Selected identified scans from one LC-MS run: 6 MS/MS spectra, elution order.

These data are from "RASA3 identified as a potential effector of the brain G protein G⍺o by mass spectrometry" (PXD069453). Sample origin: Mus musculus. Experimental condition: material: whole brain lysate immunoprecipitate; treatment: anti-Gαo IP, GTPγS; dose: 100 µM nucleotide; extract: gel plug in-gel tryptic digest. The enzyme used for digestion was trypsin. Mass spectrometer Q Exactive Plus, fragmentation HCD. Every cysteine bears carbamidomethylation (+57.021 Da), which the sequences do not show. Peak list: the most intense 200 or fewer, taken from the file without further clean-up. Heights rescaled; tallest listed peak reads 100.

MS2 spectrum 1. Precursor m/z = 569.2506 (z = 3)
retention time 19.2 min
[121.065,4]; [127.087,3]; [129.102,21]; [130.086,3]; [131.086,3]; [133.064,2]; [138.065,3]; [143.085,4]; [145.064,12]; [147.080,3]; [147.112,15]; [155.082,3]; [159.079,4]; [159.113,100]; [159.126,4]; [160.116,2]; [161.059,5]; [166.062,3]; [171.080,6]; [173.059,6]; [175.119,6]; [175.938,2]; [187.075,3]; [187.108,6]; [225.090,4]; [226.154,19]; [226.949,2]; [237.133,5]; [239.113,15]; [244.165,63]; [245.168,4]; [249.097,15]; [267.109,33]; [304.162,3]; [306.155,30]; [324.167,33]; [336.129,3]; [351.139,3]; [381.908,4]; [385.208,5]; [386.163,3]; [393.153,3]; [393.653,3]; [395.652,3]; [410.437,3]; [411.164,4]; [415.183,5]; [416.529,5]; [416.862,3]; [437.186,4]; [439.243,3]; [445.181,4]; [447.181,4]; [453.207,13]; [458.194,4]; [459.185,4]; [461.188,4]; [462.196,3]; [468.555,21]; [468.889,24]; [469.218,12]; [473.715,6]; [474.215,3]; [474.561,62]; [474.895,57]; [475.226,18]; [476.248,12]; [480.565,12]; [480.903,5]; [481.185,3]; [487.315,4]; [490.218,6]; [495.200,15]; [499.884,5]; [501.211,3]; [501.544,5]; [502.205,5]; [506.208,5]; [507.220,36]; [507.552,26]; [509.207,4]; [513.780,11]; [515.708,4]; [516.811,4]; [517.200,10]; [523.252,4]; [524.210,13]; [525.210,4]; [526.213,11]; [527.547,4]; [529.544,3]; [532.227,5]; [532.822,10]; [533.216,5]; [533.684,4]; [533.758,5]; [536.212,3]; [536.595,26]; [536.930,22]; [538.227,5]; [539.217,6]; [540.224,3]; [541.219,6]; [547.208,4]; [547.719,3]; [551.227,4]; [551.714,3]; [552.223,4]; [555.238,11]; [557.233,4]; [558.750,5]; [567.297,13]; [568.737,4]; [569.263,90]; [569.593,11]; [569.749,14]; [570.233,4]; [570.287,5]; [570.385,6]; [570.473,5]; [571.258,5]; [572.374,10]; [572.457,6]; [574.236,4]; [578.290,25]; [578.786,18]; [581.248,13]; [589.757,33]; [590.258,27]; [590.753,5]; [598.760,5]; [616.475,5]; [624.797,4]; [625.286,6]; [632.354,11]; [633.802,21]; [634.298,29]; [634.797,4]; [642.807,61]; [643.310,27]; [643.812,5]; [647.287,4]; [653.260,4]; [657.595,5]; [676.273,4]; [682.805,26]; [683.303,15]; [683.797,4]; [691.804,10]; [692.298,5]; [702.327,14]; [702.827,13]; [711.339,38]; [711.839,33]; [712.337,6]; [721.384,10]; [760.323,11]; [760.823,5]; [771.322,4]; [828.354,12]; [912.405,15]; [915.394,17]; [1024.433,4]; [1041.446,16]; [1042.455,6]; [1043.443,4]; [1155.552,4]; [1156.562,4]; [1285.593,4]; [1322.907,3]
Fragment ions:
a2: 159.113
y2: 244.165
y11-H3PO4^2+: 642.807
y12-H3PO4^2+: 711.339
y12^3+: 507.220
y12-H3PO4^2+ isotope: 711.839
internal HE: 267.109
b3: 324.167
b3-H2O: 306.155
y11-H3PO4^2+ isotope: 643.310
b12-H3PO4^2+: 682.805
precursor-H3PO4^3+: 536.595
y12^3+ isotope: 507.552
y10-H3PO4^2+: 578.290
precursor-H3PO4^3+ isotope: 536.930
y1-H2O: 129.102
y2-H2O: 226.154
y10-H3PO4^2+ isotope: 578.786
b12-H3PO4^2+ isotope: 683.303
y1: 147.112
internal HE-H2O: 249.097
internal HE-CO: 239.113
b4: 453.207
y4-H3PO4: 476.248
y12^2+: 760.323
y5-H3PO4: 632.354
y11^2+: 691.804
b2: 187.108
y12-H3PO4^2+ 2nd isotope: 712.337
y12^2+ isotope: 760.823
y6-H3PO4^2+: 385.208
internal VH: 237.133
y11-H3PO4^2+ 2nd isotope: 643.812
b13-H2O^2+: 771.322
y3: 411.164
y10-H3PO4: 1155.552
internal GQNH: 437.186
y10-H3PO4 isotope: 1156.562
y2 isotope: 245.168
y3-H2O: 393.153
y1-NH3: 130.086
a2 isotope: 160.116
Ranked matches:
1. SVHESGQNHRYS[+79.9663]PK (0.99)
Modified residues: phosphorylation on S12
Precursor mass error: -4.1 ppm
Protein: Neurabin-1 (Ppp1r9a, H3BJD6)

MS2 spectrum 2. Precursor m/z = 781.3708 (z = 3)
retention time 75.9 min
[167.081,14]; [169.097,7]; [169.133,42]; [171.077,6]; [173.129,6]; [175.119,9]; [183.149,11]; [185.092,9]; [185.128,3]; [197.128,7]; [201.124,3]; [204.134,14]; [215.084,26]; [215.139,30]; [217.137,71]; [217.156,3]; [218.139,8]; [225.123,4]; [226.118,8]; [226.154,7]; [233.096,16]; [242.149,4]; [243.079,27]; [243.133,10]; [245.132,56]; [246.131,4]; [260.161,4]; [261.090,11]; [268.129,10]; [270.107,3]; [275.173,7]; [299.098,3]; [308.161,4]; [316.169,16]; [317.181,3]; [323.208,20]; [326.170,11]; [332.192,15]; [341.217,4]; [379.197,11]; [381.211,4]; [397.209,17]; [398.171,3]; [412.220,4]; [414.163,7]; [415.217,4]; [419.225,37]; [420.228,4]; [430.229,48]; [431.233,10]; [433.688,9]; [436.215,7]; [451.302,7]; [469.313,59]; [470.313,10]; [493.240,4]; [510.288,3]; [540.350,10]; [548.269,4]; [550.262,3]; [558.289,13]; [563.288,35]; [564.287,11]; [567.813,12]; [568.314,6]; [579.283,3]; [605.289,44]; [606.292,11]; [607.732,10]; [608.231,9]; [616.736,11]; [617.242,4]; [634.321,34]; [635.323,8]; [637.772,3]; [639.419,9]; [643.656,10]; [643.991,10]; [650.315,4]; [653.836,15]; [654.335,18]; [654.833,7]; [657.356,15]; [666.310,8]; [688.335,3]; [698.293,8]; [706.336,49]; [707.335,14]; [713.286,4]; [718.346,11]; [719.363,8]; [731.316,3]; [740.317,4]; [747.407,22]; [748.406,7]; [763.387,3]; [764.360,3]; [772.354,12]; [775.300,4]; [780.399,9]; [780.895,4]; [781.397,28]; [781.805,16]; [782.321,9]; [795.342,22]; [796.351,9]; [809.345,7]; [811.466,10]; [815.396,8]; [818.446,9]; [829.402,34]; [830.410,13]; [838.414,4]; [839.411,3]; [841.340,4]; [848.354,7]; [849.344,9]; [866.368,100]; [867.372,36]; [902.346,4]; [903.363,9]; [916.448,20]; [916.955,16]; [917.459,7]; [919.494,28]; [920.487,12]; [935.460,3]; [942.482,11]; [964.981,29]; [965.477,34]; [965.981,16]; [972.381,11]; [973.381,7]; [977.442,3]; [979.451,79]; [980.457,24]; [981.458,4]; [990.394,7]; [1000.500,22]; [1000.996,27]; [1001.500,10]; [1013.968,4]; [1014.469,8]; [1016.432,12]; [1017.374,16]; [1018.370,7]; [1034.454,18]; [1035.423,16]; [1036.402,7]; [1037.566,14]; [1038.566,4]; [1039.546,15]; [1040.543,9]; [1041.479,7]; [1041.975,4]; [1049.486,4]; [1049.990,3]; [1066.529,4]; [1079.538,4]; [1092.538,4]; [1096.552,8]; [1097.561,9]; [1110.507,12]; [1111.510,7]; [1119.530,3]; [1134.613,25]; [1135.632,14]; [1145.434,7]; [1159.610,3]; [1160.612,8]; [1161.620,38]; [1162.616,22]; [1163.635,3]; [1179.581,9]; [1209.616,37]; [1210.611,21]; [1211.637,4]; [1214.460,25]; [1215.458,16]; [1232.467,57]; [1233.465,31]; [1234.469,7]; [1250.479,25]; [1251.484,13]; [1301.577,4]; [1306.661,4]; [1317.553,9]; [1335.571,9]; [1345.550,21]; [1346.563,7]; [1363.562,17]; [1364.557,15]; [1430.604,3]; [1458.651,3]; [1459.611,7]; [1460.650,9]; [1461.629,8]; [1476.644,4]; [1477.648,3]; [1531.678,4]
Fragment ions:
a2: 217.137
y4: 469.313
b2: 245.132
y18-H3PO4^2+ isotope: 965.477
y18-H3PO4^2+: 964.981
y19-H3PO4^2+ isotope: 1000.996
y11: 1134.613
y19-H3PO4^2+: 1000.500
y17-H3PO4^2+: 916.448
internal PPK: 323.208
b19^2+: 1034.454
y17-H3PO4^2+ isotope: 916.955
b3: 316.169
y18-H3PO4^2+ 2nd isotope: 965.981
y10: 1037.566
y11^2+: 567.813
b10-H3PO4: 1110.507
y19-H3PO4^2+ 2nd isotope: 1001.500
y8: 811.466
y5: 540.350
y4 isotope: 470.313
y6: 639.419
y18^2+ isotope: 1014.469
a2 isotope: 218.139
y4-H2O: 451.302
b9: 1041.479
y17-H3PO4^2+ 2nd isotope: 917.459
b10-H3PO4 isotope: 1111.510
y11^2+ isotope: 568.314
y10 isotope: 1038.566
y18^2+: 1013.968
y19^2+: 1049.486
y19^2+ isotope: 1049.990
Ranked matches:
1. IMAPPERDMS[+79.9663]PPEGDVAPPKK (0.98)
Modified residues: phosphorylation on S10
Precursor mass error: +2.5 ppm
Protein: Capping protein inhibiting regulator of actin like (Cracdl, E9Q3M9)

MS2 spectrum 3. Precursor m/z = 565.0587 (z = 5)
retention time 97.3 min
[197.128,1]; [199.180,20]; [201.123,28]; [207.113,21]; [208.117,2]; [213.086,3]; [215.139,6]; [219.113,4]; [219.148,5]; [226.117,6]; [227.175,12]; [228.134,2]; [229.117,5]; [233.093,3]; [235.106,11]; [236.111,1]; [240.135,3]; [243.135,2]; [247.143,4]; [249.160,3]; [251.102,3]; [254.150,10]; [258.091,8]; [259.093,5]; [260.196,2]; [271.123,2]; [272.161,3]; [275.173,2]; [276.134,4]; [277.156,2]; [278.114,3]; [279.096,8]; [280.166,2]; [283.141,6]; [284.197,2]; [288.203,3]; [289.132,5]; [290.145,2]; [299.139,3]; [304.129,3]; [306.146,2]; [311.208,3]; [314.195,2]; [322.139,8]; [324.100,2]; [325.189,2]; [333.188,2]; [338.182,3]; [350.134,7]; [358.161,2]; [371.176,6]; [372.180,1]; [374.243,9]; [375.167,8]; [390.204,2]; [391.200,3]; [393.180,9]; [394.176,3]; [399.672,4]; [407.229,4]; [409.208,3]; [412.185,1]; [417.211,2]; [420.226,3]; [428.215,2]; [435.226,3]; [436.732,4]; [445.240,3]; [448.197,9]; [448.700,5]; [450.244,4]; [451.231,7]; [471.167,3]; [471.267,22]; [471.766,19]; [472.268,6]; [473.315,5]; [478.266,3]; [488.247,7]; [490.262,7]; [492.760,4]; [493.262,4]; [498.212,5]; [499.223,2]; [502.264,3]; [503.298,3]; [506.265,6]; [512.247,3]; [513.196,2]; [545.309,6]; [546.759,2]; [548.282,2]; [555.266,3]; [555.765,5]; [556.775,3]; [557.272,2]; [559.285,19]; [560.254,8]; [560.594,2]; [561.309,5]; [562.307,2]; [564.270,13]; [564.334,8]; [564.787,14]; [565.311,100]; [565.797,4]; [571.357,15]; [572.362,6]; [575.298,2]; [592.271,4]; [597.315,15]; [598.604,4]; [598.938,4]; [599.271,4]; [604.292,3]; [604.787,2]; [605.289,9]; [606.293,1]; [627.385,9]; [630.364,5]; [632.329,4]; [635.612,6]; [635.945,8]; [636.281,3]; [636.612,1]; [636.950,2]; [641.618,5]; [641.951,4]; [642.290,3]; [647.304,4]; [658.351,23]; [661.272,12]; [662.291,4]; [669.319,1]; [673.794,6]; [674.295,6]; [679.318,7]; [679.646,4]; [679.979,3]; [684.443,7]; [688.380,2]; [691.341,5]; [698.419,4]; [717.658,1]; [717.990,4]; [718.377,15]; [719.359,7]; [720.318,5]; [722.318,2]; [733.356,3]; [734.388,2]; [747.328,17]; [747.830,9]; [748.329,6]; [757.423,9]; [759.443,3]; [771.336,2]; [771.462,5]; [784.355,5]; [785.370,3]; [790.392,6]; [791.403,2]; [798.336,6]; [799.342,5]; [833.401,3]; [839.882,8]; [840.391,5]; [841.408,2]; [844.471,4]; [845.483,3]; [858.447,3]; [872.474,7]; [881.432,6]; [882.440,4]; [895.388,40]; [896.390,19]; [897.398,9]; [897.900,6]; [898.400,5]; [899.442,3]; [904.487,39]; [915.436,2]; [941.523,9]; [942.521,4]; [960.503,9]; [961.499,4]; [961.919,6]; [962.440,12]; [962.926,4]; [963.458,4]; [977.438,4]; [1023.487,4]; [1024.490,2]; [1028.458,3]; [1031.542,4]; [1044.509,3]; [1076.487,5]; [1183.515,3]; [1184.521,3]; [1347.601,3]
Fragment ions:
y6: 895.388
b2: 201.123
y6 isotope: 896.390
y10^2+: 747.328
y4: 661.272
b3-H2O: 254.150
y10^2+ isotope: 747.830
y6 2nd isotope: 897.398
y6^2+: 448.197
internal SAYA: 393.180
internal SAY: 322.139
y12^2+: 839.882
y12^3+: 560.254
b5-H2O: 488.247
y15^3+: 679.318
internal AYD: 350.134
y9^2+ isotope: 674.295
y5: 798.336
y10^2+ 2nd isotope: 748.329
y9^2+: 673.794
y14^2+: 961.919
b5: 506.265
b7: 784.355
y14^3+: 641.618
y3: 498.212
y6 3rd isotope: 898.400
y6^2+ isotope: 448.700
y5 isotope: 799.342
y12^2+ isotope: 840.391
y14^3+ isotope: 641.951
internal KFYC: 599.271
a4: 407.229
y7: 1023.487
y13^3+: 598.604
y13^3+ isotope: 598.938
y16^3+ isotope: 717.990
y8^2+: 592.271
y5^2+: 399.672
b3: 272.161
internal SAY-H2O: 304.129
y7^2+: 512.247
a5: 478.266
y6^3+: 299.139
y14^3+ 2nd isotope: 642.290
internal FYC: 471.167
b4: 435.226
y8: 1183.515
y2: 338.182
y8 isotope: 1184.521
internal YAYD: 513.196
internal AYA: 306.146
y7 isotope: 1024.490
y12^3+ isotope: 560.594
internal DIE: 358.161
b4-H2O: 417.211
b6: 669.319
y16^3+: 717.658
Ranked matches:
1. LSAYAYDIEDGKFYCKPHYCYR isolated at M+2 (0.99)
Modified residues: only the fixed ones
Protein: [F-actin]-monooxygenase MICAL3 (Mical3, Q8CJ19)

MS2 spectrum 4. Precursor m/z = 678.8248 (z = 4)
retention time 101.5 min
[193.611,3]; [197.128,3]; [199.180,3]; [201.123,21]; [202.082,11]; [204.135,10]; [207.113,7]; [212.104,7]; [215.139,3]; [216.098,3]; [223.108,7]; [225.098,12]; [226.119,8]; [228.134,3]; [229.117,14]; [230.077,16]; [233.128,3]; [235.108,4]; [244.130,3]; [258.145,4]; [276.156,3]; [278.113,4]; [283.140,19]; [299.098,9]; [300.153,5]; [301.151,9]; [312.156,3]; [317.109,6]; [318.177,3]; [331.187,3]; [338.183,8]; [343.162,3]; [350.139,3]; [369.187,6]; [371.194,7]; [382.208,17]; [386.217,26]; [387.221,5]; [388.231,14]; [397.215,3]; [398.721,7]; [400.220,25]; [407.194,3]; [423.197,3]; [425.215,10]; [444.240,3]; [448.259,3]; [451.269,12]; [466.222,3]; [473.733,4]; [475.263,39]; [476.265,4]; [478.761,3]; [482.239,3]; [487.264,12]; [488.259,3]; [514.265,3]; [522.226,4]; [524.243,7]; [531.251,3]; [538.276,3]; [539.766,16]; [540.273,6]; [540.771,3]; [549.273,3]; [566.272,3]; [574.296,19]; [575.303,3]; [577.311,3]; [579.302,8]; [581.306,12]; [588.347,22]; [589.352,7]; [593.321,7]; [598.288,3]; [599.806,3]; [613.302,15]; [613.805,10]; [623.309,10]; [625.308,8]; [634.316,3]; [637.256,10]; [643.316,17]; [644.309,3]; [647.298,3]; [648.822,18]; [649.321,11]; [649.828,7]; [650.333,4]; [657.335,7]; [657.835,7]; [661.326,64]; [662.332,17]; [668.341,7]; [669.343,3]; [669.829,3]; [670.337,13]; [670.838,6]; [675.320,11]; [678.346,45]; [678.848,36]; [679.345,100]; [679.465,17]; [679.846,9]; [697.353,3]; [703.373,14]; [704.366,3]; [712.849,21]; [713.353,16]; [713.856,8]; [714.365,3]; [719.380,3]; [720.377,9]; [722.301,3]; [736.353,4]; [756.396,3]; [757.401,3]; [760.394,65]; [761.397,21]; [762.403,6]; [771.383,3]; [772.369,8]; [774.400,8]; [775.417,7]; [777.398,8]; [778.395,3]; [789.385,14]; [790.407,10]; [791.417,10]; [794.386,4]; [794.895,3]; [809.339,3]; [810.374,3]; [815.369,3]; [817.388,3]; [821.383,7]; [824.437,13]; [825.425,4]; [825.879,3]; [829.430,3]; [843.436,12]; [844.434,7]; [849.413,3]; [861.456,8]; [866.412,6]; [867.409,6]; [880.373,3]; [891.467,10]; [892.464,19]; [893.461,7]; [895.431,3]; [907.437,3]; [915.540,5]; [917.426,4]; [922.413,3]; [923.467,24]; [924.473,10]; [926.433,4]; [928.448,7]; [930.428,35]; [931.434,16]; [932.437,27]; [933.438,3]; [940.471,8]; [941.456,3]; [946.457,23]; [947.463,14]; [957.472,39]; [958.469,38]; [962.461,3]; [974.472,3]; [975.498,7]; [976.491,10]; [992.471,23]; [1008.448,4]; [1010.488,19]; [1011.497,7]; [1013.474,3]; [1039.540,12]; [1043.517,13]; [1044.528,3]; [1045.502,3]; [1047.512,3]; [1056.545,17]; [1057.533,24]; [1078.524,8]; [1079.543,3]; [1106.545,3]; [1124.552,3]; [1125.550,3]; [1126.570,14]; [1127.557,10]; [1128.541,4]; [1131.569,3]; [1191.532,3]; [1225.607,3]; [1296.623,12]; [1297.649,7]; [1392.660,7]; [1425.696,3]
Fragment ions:
y6: 661.326
b9: 930.428
y3: 386.217
y5: 574.296
y6-H2O: 643.316
y6 isotope: 662.332
b9 isotope: 931.434
y7: 789.385
b10: 1043.517
y24-H2O^2+: 1296.623
b6: 581.306
y4: 487.264
b4: 425.215
internal GVS-H2O: 226.119
y7-NH3: 772.369
b7: 668.341
b13: 1392.660
y3-NH3: 369.187
y3 isotope: 387.221
b17-H2O^2+: 917.426
b17^2+: 926.433
y5 isotope: 575.303
y6-NH3: 644.309
internal GVS: 244.130
b7 isotope: 669.343
y11: 1191.532
b5: 482.239
y15-H2O^2+: 825.879
b10 isotope: 1044.528
y7-H2O: 771.383
y3^2+: 193.611
y18-H2O^2+: 1013.474
Ranked matches:
1. TSVHGVSFDISFDKEDSAQSSTPNR isolated at M+1 (0.90)
Modified residues: none
Protein: Calmodulin-regulated spectrin-associated protein 2 (Camsap2, Q8C1B1)

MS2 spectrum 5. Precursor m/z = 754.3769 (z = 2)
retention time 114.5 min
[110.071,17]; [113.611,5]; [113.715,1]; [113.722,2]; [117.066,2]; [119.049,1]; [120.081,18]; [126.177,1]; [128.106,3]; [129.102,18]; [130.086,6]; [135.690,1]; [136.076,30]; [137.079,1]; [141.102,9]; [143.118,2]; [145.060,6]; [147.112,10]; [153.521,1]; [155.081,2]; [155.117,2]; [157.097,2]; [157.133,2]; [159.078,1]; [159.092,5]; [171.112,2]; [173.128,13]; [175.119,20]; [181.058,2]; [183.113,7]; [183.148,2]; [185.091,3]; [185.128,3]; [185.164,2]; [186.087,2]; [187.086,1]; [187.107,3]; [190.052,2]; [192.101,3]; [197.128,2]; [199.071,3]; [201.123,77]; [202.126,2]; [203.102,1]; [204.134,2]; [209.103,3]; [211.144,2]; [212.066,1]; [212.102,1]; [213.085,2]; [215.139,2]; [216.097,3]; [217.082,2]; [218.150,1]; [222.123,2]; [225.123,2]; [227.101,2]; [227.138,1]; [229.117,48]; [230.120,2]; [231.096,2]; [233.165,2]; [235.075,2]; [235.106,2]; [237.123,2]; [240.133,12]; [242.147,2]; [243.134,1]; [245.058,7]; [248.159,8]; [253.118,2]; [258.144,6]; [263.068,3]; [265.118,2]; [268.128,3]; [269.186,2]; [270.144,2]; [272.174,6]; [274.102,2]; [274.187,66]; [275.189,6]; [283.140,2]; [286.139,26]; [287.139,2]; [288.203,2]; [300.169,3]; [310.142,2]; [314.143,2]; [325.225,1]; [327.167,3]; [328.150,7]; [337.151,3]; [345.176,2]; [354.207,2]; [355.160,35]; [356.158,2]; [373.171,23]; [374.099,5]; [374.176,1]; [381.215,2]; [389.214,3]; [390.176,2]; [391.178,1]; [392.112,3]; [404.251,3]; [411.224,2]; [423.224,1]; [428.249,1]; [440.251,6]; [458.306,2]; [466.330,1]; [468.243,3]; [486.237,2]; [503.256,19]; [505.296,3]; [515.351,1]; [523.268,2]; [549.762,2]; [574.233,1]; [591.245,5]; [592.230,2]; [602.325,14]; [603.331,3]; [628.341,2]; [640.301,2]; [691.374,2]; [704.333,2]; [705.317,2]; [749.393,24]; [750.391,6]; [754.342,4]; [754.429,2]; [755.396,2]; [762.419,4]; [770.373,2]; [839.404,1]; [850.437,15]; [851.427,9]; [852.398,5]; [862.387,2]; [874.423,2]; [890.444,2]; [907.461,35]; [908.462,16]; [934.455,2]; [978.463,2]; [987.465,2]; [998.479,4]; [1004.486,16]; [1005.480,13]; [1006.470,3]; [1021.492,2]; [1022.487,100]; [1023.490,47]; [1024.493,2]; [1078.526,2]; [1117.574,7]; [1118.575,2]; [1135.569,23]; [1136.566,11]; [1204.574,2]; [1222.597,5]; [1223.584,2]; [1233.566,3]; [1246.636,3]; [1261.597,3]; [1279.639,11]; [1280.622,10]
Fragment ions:
y9: 1022.487
a2: 201.123
y2: 274.187
b2: 229.117
y9 isotope: 1023.490
y8: 907.461
b4-H2O: 355.160
b3: 286.139
y6: 749.393
y10: 1135.569
b4: 373.171
y1: 175.119
y4: 503.256
immonium F: 120.081
y9-H2O: 1004.486
y8 isotope: 908.462
y7: 850.437
y5: 602.325
y10 isotope: 1136.566
y6 isotope: 750.391
internal GS: 145.060
y2 isotope: 275.189
a3: 258.144
y11: 1222.597
y5 isotope: 603.331
b5-H2O: 468.243
b3-H2O: 268.128
y3: 389.214
b2 isotope: 230.120
internal N[+0.9840]GT: 274.102
y9 2nd isotope: 1024.493
internal LG: 171.112
a2 isotope: 202.126
a4: 345.176
internal LG-CO: 143.118
b3 isotope: 287.139
internal GS-CO: 117.066
b4 isotope: 374.176
internal GT: 159.078
Ranked matches:
1. DLGSLN[+0.9840]GTFVNDVR (0.99)
Modified residues: deamidation on N6
Precursor mass error: +5.2 ppm

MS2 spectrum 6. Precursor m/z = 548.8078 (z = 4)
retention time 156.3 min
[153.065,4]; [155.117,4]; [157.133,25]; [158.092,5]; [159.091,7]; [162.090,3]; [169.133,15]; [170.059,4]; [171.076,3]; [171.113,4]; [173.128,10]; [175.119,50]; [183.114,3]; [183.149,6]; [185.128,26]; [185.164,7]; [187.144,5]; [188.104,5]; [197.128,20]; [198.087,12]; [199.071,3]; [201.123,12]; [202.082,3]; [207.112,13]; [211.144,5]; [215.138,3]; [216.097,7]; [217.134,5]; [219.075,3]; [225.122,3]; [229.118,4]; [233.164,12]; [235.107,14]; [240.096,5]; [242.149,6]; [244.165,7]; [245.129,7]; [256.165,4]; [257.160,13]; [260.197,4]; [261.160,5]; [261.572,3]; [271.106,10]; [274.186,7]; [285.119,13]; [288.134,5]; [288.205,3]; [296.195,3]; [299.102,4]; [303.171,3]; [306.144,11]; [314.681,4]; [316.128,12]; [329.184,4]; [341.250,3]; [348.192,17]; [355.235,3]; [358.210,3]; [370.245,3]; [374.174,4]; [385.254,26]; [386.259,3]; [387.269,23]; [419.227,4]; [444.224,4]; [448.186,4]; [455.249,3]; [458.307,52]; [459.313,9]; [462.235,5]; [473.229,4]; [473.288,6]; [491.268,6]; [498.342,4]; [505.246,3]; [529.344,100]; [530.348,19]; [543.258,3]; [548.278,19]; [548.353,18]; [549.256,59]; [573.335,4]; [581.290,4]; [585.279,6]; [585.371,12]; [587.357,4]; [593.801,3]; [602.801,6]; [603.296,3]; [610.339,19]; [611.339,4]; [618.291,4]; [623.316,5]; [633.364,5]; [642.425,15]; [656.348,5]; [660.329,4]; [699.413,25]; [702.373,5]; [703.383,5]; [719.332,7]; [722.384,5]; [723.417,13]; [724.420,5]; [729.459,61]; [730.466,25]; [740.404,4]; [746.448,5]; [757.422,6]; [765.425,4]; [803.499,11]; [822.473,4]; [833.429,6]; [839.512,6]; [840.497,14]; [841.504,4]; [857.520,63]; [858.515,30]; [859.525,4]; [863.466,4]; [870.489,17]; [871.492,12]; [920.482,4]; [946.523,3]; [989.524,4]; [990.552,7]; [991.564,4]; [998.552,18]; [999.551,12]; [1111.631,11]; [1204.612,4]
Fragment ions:
y5: 529.344
y8: 857.520
y7: 729.459
y4: 458.307
y1: 175.119
internal LA: 185.128
y7 isotope: 730.466
internal LA-CO: 157.133
y3: 387.269
internal PV: 197.128
y5 isotope: 530.348
y6: 642.425
internal PV-CO: 169.133
y8-NH3: 840.497
y2-NH3: 257.160
internal NT-H2O: 198.087
internal SL: 201.123
b2-H2O: 316.128
a2: 306.144
internal SL-CO: 173.128
y4 isotope: 459.313
y2: 274.186
internal NT: 216.097
y8-H2O: 839.512
b6: 757.422
b10-H2O^2+: 602.801
internal IQ: 242.149
internal NT-CO: 188.104
internal TI-CO: 187.144
y1-NH3: 158.092
b3: 462.235
b3-H2O: 444.224
b6-NH3: 740.404
b7: 920.482
y8-NH3 isotope: 841.504
internal PVVYSN: 660.329
internal LAA: 256.165
internal NTI: 329.184
internal TI: 215.138
y3-NH3: 370.245
internal AAIV: 355.235
b1: 171.076
internal SL-H2O: 183.114
internal PVV: 296.195
internal SN: 202.082
Ranked matches:
1. [+42.0106]-QYKPVVYSNTIQSLAAIVR (0.85)
Modified residues: acetylation on the N-terminus
Precursor mass error: +0.9 ppm
Protein: Guanine nucleotide-binding protein G(o) subunit alpha (Gnao1, P18872)